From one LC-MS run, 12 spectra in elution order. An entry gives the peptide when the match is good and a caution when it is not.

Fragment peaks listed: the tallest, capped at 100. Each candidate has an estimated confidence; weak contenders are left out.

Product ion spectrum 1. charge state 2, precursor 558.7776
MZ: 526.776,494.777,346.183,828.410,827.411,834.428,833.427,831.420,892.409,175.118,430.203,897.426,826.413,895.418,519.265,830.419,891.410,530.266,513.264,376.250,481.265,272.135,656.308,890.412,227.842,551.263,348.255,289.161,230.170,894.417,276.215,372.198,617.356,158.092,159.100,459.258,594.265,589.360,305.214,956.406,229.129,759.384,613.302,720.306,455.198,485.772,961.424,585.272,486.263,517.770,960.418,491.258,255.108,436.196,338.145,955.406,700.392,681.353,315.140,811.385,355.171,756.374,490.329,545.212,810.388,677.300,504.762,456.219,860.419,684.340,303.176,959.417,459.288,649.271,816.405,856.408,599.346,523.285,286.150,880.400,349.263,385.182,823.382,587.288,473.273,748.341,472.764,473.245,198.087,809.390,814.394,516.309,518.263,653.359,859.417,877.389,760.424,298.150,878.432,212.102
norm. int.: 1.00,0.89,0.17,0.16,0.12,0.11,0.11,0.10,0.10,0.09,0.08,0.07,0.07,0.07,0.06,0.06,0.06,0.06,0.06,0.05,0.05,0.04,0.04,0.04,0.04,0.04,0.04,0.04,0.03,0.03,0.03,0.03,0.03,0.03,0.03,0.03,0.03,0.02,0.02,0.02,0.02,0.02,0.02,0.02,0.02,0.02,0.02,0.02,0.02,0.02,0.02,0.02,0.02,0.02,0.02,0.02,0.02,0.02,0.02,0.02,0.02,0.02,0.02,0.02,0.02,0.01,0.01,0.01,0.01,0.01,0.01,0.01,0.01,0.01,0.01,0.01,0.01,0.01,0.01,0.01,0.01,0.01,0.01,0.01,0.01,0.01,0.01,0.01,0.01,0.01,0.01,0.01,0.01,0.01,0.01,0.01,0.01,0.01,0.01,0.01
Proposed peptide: (tmtpro)-AM(ox)GTM(ox)NR
ID confidence: 90%
Not ruled out: none close
Peak labels: 526.776 = parent-CH4SO 2+, 175.118 = y1, 530.266 = y5-CH4SO, 376.250 = b1, 272.135 = y2-NH3, 348.255 = a1, 289.161 = y2, 372.198 = y3-CH4SO, 617.356 = b4-CH4SO, 158.092 = y1-NH3, 594.265 = y5, 305.214 = tag ion, 436.196 = y3, 681.353 = b4, 677.300 = y6-CH4SO, 459.288 = b2-CH4SO, 523.285 = b2, 473.245 = y4-CH4SO, 516.309 = b3-CH4SO, 653.359 = a4, 878.432 = b6-CH4SO

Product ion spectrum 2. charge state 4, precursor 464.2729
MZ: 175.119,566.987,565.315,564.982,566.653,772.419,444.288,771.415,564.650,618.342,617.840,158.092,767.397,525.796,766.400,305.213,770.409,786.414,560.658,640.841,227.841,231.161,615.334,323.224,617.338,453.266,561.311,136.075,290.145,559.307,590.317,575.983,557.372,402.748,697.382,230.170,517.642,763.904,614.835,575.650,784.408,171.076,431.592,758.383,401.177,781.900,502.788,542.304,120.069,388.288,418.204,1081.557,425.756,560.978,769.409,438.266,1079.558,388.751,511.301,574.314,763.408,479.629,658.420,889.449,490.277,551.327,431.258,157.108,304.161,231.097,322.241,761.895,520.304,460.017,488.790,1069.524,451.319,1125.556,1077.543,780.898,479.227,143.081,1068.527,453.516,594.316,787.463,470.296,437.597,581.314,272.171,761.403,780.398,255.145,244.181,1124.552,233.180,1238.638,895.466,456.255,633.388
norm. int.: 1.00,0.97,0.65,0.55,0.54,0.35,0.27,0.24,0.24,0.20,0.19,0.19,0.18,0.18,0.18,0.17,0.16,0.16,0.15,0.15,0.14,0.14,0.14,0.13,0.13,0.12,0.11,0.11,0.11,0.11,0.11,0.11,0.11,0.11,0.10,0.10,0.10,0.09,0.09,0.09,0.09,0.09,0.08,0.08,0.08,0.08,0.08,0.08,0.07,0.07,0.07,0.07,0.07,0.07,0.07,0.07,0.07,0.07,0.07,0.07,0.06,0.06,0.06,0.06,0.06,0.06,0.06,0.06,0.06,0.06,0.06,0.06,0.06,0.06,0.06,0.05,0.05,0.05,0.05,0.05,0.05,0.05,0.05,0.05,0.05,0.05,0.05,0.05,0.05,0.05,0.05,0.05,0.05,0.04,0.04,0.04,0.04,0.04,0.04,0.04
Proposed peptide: (tmtpro)-RITEAEK(tmtpro)NER
ID confidence: 99%
Not ruled out: none close
Peak labels: 175.119 = y1, 158.092 = y1-NH3, 525.796 = y6 2+, 305.213 = tag ion, 560.658 = b9 3+, 640.841 = y8 2+, 231.161 = b1 2+, 590.317 = y7 2+, 557.372 = b2-NH3, 402.748 = b4 2+, 697.382 = y9 2+, 517.642 = b8 3+, 401.177 = y3-NH3, 502.788 = b6 2+, 418.204 = y3, 425.756 = y4 2+, 438.266 = b5 2+, 479.629 = b7 3+, 658.420 = b3-NH3, 490.277 = y5 2+, 157.108 = y1-H2O, 304.161 = y2, 460.017 = parent-NH3 4+, 787.463 = b4-NH3, 581.314 = y7-H2O 2+, 633.388 = AEK(tmtpro) internal

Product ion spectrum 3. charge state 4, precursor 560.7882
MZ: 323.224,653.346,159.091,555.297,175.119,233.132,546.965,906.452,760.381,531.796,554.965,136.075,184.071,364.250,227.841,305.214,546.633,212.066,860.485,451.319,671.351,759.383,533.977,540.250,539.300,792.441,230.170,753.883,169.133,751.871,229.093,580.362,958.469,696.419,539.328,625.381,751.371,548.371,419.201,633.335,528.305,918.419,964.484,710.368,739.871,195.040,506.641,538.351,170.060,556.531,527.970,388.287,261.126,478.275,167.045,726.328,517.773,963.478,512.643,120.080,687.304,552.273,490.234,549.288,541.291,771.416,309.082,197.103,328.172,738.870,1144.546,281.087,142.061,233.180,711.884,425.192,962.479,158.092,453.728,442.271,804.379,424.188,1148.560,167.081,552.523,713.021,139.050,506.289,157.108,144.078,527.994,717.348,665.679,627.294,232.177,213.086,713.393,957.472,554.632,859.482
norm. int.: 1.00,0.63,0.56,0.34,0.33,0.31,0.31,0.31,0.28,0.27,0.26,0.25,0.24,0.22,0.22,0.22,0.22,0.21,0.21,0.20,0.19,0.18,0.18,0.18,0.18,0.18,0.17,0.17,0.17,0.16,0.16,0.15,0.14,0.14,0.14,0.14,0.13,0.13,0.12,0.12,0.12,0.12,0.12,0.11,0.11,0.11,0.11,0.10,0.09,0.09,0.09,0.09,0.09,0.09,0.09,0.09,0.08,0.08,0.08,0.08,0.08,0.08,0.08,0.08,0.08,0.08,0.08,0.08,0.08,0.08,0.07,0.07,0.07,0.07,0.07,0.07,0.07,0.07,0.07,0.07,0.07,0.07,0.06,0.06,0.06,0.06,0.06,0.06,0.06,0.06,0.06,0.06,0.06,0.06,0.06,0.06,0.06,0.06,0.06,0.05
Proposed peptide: (tmtpro)-NNNSSNWGGGRPDEK(tmtpro)
ID confidence: 99%
Not ruled out: none close
Peak labels: 653.346 = y9 2+, 159.091 = imm W, 531.796 = y7 2+, 305.214 = tag ion, 451.319 = y1, 792.441 = y4, 753.883 = y11 2+, 580.362 = y2, 918.419 = b6-NH3, 710.368 = y10 2+, 556.531 = parent-NH3 4+, 804.379 = b5-NH3, 717.348 = b4-NH3

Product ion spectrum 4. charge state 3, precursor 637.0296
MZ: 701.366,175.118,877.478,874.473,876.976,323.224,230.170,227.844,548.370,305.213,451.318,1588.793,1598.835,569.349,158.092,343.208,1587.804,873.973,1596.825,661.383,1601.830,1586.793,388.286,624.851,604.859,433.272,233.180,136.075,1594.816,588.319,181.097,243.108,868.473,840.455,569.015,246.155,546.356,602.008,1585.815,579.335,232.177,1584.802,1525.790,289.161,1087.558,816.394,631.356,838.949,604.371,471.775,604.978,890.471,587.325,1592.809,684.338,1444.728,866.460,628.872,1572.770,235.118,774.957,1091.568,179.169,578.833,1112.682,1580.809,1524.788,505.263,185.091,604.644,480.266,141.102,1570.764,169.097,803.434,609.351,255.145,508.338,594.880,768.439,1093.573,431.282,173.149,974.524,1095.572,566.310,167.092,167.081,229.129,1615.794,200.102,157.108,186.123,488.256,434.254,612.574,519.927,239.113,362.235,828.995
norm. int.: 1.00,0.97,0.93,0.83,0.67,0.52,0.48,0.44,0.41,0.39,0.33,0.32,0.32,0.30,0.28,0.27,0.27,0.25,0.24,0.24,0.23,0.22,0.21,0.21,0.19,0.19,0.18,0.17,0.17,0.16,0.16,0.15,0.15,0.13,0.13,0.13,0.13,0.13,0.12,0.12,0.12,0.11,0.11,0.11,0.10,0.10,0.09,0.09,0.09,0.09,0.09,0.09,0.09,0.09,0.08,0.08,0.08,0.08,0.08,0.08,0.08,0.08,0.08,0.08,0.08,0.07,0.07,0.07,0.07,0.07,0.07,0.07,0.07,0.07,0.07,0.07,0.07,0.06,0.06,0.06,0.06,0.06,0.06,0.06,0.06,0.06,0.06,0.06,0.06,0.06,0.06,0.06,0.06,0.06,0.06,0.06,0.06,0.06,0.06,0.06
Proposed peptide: (tmtpro)-GAIDK(tmtpro)DNVNQAR
ID confidence: 99%
Not ruled out: none close
Peak labels: 701.366 = y6, 175.118 = y1, 305.213 = tag ion, 158.092 = y1-NH3, 661.383 = b4, 624.851 = y8 2+, 604.859 = b6 2+, 433.272 = b2, 246.155 = y2, 546.356 = b3, 816.394 = y7, 631.356 = parent-NH3 3+, 587.325 = y5, 684.338 = y6-NH3, 768.439 = b9 2+, 229.129 = y2-NH3, 157.108 = y1-H2O, 488.256 = y4, 362.235 = b1

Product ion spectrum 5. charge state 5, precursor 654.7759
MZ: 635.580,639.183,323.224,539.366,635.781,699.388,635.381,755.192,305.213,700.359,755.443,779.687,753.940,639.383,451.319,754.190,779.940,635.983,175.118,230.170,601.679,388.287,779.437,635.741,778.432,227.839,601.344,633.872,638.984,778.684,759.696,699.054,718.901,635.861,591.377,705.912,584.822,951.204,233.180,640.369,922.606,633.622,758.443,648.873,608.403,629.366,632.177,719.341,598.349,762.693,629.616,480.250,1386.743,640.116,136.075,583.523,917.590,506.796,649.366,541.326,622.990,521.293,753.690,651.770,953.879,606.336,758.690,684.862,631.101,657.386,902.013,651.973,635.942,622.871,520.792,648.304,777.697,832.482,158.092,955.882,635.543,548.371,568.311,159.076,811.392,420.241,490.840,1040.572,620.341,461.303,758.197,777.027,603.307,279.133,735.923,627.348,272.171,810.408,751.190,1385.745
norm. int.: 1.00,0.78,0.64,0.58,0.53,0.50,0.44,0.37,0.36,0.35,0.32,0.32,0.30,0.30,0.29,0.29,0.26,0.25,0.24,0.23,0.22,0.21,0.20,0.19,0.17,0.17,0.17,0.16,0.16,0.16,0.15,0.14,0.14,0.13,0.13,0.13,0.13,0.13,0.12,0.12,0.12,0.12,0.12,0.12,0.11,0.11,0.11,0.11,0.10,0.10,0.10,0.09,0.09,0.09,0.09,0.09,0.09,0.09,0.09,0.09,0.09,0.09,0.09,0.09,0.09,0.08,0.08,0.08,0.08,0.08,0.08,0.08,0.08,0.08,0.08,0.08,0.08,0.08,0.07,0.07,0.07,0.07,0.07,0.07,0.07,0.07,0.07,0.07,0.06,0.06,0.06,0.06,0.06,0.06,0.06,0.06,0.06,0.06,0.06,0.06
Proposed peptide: (tmtpro)-RLEEAHQAEK(tmtpro)PQS(ph)PPK(tmtpro)K(tmtpro)
ID confidence: 90%
Not ruled out: none close
Peak labels: 539.366 = y4 2+, 305.213 = tag ion, 451.319 = y1, 584.822 = b7 2+, 521.293 = b6 2+ iso1, 684.862 = b9 2+, 622.871 = y5 2+, 520.792 = b6 2+, 832.482 = b4, 490.840 = y3 2+, 1040.572 = b6, 620.341 = b8 2+

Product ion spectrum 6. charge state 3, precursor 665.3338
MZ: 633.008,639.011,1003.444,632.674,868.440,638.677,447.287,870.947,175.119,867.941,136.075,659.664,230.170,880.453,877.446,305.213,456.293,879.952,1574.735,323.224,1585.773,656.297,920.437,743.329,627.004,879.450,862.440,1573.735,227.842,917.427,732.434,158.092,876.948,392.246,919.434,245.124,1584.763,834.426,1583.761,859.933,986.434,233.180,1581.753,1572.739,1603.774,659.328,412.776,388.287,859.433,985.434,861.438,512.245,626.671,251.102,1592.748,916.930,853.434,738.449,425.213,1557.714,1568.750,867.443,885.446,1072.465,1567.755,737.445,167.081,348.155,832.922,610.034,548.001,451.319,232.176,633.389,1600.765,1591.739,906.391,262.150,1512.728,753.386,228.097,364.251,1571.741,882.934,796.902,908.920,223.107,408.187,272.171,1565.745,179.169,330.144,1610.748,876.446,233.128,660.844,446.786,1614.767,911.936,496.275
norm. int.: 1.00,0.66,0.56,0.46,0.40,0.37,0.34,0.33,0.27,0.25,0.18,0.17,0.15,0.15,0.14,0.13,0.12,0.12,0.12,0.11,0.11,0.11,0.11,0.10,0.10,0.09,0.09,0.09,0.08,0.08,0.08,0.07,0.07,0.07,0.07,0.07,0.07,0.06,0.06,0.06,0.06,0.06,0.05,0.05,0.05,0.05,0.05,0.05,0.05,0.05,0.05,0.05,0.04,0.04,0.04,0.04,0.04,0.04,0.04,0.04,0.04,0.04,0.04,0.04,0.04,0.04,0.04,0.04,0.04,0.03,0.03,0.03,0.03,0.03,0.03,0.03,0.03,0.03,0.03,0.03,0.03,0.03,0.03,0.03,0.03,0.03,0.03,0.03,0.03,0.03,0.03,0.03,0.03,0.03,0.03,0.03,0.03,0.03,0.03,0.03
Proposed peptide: (tmtpro)-SK(tmtpro)S(ph)PYSGSSYSR
ID confidence: 99%
Not ruled out: none close
Peak labels: 633.008 = parent-H3PO4 3+ iso1, 1003.444 = y9, 632.674 = parent-H3PO4 3+, 447.287 = b3-H3PO4 2+, 175.119 = y1, 136.075 = imm Y, 305.213 = tag ion, 656.297 = y6, 743.329 = y7, 158.092 = y1-NH3, 392.246 = b1, 245.124 = y2-NH3, 986.434 = y9-H2O iso1, 659.328 = parent-H2O 3+, 412.776 = b2 2+, 985.434 = y9-H2O, 512.245 = y4, 425.213 = y3, 1072.465 = y10-H3PO4, 348.155 = PYS internal, 906.391 = y8, 262.150 = y2, 364.251 = a1, 408.187 = y3-NH3, 330.144 = PYS-H2O internal, 660.844 = b6-H2O 2+, 496.275 = b3 2+

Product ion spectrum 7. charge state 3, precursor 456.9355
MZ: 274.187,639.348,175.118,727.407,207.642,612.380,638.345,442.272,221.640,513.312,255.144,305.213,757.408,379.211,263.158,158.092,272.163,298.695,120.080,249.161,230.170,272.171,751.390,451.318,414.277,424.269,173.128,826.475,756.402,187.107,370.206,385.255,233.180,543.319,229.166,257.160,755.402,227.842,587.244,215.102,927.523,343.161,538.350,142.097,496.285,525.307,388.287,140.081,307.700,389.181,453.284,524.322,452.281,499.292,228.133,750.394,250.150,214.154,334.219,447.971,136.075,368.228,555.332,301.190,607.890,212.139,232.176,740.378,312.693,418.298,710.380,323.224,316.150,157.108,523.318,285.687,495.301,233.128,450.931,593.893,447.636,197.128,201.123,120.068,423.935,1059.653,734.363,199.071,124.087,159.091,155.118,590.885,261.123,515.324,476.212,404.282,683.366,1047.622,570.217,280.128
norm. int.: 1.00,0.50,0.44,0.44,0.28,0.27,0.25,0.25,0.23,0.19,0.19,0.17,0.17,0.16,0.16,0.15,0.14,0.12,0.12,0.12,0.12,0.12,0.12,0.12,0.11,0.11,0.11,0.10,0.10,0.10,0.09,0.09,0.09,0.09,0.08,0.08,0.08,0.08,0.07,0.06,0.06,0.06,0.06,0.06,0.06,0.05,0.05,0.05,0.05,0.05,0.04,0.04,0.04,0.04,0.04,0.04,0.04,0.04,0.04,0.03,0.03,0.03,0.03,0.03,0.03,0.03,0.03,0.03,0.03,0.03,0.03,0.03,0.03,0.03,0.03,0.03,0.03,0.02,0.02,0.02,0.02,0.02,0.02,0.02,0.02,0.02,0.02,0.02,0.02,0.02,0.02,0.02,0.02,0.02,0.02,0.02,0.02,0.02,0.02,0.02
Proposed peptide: (tmtpro)-HTVDVQLPR
ID confidence: 99%
Not ruled out: none close
Peak labels: 175.118 = y1, 727.407 = y6, 612.380 = y5, 442.272 = b1, 221.640 = b1 2+, 513.312 = y4, 255.144 = y2-NH3, 305.213 = tag ion, 757.408 = b4, 379.211 = b4 2+, 263.158 = b2-H2O 2+, 158.092 = y1-NH3, 272.163 = b2 2+, 272.171 = y2, 414.277 = a1, 173.128 = TV-CO internal, 826.475 = y7, 187.107 = VD-CO internal, 370.206 = b4-H2O 2+, 385.255 = y3, 543.319 = b2, 257.160 = y4 2+, 215.102 = VD internal, 927.523 = y8, 343.161 = DVQ internal, 496.285 = y4-NH3, 525.307 = b2-H2O, 228.133 = VQ internal, 368.228 = y3-NH3, 312.693 = b3-H2O 2+, 710.380 = y6-NH3, 316.150 = TVD internal, 157.108 = y1-H2O, 495.301 = y4-H2O, 450.931 = parent-H2O 3+, 201.123 = TV internal, 515.324 = a2

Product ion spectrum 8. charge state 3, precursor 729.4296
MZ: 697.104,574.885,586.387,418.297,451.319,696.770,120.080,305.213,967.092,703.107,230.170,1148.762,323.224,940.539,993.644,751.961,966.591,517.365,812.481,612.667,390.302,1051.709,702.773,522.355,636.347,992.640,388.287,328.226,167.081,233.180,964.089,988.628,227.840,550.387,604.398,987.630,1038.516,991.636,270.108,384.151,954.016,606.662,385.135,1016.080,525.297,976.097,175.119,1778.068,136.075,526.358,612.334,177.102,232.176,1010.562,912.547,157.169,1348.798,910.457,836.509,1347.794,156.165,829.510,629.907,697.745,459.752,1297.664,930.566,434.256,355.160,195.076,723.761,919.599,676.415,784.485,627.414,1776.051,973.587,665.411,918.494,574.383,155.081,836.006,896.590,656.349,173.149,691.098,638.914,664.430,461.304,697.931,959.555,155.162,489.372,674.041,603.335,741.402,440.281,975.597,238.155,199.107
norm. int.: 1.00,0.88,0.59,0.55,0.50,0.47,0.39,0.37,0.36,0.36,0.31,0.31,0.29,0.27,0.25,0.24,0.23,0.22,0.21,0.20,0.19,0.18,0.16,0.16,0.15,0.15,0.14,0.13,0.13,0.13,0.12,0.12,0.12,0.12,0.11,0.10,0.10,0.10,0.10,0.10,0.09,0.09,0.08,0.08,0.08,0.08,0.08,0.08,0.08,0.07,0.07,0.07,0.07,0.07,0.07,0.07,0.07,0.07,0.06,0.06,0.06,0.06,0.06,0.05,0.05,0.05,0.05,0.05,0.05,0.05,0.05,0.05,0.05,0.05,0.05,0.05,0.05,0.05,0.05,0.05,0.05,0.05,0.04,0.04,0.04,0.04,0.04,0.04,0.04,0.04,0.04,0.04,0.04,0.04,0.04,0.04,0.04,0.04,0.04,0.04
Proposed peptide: (tmtpro)-LVS(ph)PEQPPK(tmtpro)AK(tmtpro)
ID confidence: 99%
Not ruled out: none close
Peak labels: 697.104 = parent-H3PO4 3+ iso1, 574.885 = y5 2+, 586.387 = b3-H3PO4, 418.297 = b1, 451.319 = y1, 696.770 = parent-H3PO4 3+, 305.213 = tag ion, 1148.762 = y5, 940.539 = b6-H3PO4, 751.961 = y8 2+, 517.365 = b2, 812.481 = b5-H3PO4, 390.302 = a1, 1051.709 = y4, 522.355 = y2, 1038.516 = b6, 526.358 = y4 2+, 910.457 = b5, 836.509 = y10-H3PO4 2+ iso1, 355.160 = PEQ internal, 627.414 = PPK(tmtpro) internal, 836.006 = y10-H3PO4 2+, 638.914 = y6 2+, 489.372 = a2

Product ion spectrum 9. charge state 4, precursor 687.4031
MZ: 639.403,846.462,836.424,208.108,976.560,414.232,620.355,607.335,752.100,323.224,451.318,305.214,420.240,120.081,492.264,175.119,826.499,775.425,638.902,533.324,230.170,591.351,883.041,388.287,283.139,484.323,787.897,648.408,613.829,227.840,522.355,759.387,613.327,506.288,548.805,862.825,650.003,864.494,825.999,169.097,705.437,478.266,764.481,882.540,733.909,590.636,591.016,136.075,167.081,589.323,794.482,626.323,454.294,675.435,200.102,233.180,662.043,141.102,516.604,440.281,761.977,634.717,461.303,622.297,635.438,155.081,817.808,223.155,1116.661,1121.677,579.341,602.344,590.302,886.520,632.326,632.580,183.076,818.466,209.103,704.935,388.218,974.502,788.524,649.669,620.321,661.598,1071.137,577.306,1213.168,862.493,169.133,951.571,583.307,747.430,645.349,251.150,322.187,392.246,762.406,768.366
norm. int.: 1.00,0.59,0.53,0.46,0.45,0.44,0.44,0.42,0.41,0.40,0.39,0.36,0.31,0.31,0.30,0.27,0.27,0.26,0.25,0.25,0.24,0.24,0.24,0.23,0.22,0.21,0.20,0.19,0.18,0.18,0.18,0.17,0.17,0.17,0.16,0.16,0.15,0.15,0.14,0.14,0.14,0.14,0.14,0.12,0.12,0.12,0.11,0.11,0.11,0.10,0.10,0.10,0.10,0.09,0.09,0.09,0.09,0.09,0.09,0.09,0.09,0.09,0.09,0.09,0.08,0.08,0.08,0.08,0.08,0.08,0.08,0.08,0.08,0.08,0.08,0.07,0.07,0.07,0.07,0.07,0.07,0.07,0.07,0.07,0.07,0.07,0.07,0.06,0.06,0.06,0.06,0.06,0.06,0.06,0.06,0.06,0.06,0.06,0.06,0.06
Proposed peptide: (tmtpro)-SNTPAAHLEIK(tmtpro)PDELAK(tmtpro)
ID confidence: 99%
Not ruled out: none close
Peak labels: 846.462 = b6, 976.560 = y6, 607.335 = b3, 451.318 = y1, 305.214 = tag ion, 492.264 = b7 2+, 826.499 = y9 2+ iso1, 775.425 = b5, 883.041 = y10 2+ iso1, 613.829 = b9 2+ iso1, 522.355 = y2, 613.327 = b9 2+, 506.288 = b2, 548.805 = b8 2+, 825.999 = y9 2+, 764.481 = y4, 882.540 = y10 2+, 591.016 = b11 3+, 589.323 = b3-H2O, 675.435 = EIK(tmtpro) internal, 635.438 = y3, 579.341 = a3, 818.466 = a6, 704.935 = y7 2+, 747.430 = a5, 322.187 = AHL internal, 392.246 = b1

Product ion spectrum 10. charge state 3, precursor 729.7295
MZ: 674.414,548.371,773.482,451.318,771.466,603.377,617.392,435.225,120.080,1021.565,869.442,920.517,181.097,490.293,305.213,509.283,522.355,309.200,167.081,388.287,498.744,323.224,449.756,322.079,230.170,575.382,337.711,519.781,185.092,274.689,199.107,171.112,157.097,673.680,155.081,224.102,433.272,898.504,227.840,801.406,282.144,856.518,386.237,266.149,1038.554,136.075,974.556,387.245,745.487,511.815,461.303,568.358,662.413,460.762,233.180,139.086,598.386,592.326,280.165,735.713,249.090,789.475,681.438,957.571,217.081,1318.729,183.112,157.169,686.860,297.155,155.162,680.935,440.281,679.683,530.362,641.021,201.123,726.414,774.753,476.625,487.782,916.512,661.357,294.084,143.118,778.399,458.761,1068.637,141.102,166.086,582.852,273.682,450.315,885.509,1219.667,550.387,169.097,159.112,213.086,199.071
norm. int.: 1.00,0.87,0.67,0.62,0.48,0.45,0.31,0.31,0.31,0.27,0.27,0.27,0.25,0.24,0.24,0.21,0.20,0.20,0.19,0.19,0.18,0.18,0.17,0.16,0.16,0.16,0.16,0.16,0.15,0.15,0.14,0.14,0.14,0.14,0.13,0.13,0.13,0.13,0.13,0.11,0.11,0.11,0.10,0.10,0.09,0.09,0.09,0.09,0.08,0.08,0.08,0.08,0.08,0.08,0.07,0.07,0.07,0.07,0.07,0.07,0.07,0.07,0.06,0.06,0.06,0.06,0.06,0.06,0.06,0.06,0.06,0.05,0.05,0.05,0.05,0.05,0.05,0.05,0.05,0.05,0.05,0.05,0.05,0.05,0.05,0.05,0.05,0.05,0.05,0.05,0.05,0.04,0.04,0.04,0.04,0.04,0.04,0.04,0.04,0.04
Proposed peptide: (tmtpro)-QGIAVM(ox)TPTVPGS(ph)PK(tmtpro)
ID confidence: 99%
Not ruled out: none close
Peak labels: 674.414 = b4, 548.371 = y2, 773.482 = b5, 451.318 = y1, 771.466 = y5-H3PO4, 603.377 = b3, 617.392 = y3-H3PO4, 435.225 = y5 2+, 1021.565 = b7, 869.442 = y5, 920.517 = b6, 181.097 = TP-H2O internal, 490.293 = b2, 305.213 = tag ion, 309.200 = y3-H3PO4 2+, 322.079 = PGS(ph) internal, 575.382 = a3, 337.711 = y4-H3PO4 2+, 274.689 = y2 2+, 199.107 = TP internal, 171.112 = GI internal, 155.081 = PG internal, 433.272 = b1, 856.518 = b6-CH4SO, 386.237 = y5-H3PO4 2+, 745.487 = a5, 249.090 = M(ox)T internal, 957.571 = b7-CH4SO, 1318.729 = b10, 183.112 = TV-H2O internal, 530.362 = y2-H2O, 201.123 = TV internal, 143.118 = GI-CO internal, 1068.637 = y8-H3PO4, 1219.667 = b9

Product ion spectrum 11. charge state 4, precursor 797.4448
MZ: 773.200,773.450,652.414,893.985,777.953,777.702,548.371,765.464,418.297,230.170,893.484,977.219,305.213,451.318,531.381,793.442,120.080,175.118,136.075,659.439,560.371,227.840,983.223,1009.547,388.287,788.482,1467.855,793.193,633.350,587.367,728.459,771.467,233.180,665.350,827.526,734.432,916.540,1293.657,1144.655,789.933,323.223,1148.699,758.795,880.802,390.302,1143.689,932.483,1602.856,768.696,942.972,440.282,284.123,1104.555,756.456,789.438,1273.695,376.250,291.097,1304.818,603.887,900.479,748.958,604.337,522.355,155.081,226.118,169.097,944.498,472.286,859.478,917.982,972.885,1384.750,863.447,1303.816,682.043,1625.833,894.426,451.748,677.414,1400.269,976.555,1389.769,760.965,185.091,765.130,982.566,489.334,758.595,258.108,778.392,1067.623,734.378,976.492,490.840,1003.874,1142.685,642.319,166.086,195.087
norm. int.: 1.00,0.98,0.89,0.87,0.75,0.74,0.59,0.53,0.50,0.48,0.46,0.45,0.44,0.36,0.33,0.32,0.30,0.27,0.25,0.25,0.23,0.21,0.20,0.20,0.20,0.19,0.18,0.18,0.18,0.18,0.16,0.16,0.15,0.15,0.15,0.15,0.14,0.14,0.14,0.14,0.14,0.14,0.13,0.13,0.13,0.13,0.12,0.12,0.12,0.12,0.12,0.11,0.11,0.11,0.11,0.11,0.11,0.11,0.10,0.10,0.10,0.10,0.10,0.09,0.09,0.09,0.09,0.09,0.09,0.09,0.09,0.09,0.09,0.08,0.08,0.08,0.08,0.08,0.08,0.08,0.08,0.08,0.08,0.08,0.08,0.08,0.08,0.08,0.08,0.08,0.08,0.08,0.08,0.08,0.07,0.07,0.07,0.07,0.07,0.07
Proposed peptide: (tmtpro)-LLQEQLDEISSRS(ph)PPEK(tmtpro)PK(tmtpro)
ID confidence: 95%
Not ruled out: none close
Peak labels: 652.414 = y6 2+, 893.985 = b13-H3PO4 2+ iso1, 548.371 = y2, 418.297 = b1, 893.484 = b13-H3PO4 2+, 305.213 = tag ion, 451.318 = y1, 531.381 = b2, 793.442 = parent-NH3 4+ iso1, 659.439 = b3, 788.482 = b4, 793.193 = parent-NH3 4+, 916.540 = b5, 1144.655 = b7, 390.302 = a1, 756.456 = PPEK(tmtpro) internal, 1273.695 = b8, 1304.818 = y6 iso1, 603.887 = y5 2+, 1303.816 = y6, 490.840 = y3 2+

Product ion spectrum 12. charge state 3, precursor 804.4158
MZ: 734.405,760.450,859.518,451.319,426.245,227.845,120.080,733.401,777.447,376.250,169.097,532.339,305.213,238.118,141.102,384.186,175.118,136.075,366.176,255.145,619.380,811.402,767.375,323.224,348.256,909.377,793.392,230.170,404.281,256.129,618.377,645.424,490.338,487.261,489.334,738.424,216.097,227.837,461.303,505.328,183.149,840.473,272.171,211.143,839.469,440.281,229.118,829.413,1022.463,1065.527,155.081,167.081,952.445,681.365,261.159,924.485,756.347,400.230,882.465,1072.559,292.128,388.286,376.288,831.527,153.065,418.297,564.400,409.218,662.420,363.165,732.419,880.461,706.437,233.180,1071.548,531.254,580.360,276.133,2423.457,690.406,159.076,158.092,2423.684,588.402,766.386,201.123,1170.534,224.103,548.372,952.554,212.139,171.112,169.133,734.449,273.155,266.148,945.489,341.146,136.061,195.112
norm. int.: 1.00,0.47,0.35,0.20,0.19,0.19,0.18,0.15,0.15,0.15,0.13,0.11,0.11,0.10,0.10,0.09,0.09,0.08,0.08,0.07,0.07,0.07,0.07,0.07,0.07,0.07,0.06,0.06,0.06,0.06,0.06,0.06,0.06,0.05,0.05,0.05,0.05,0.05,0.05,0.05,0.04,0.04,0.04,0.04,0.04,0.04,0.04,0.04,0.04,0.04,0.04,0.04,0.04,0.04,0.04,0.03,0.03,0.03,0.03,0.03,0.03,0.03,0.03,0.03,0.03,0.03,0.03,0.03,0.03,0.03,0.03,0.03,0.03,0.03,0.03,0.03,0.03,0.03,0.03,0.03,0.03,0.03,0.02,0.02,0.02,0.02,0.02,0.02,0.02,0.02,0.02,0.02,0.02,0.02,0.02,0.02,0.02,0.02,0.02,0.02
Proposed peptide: (tmtpro)-VGALDVPASQFLGSATS(ph)PGPR
ID confidence: 75%
Not ruled out: (tmtpro)-VGALDVPASQFLGS(ph)ATSPGPR (confidence 15%); (tmtpro)-VGALDVPASQFLGSAT(ph)SPGPR (confidence 10%)
Peak labels under the best match: 760.450 = b5, 859.518 = b6, 426.245 = y4, 120.080 = imm F, 532.339 = b3, 305.213 = tag ion, 238.118 = PAS-H2O internal, 384.186 = PASQ internal, 175.118 = y1, 255.145 = y2-NH3, 811.402 = y9-H3PO4, 909.377 = y9, 404.281 = b1, 256.129 = PAS internal, 645.424 = b4, 216.097 = GSA internal, 461.303 = b2, 272.171 = y2, 1022.463 = y10, 924.485 = y10-H3PO4, 1072.559 = y11-H3PO4 iso1, 376.288 = a1, 831.527 = a6, 409.218 = y4-NH3, 363.165 = SQF internal, 1071.548 = y11-H3PO4, 531.254 = PASQF internal, 158.092 = y1-NH3

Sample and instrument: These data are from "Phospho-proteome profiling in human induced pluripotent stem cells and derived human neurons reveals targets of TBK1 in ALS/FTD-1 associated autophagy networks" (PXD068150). The material is from Homo sapiens. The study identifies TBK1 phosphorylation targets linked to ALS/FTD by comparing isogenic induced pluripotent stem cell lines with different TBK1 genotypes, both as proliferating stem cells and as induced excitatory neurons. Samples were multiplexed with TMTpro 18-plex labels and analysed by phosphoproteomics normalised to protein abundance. Recorded for this sample: method: TMTpro 18-plex, Orbitrap HCD MS2. Proteolysis: trypsin. The technique used to fragment the peptides was HCD.